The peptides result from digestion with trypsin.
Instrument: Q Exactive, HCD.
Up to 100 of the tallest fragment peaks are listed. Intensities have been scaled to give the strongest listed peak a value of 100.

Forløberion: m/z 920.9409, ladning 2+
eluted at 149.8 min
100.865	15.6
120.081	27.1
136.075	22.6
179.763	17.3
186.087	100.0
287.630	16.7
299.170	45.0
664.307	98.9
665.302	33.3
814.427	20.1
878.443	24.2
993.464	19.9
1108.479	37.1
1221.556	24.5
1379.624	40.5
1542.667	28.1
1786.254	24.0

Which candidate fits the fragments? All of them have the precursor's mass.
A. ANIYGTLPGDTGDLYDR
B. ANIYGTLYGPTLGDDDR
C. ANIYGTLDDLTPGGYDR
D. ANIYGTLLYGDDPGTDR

C: ANIYGTLDDLTPGGYDR. Number of matched b and y ions: 5 for A, 5 for B, 8 for C and 5 for D.

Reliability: 99%
Assigned peaks:
* 136.075 = Y immonium
* 186.087 = b2
* 299.170 = b3
* 664.307 = y6
* 878.443 = y8
* 993.464 = y9
* 1108.479 = y10
* 1221.556 = y11
* 1379.624 = y13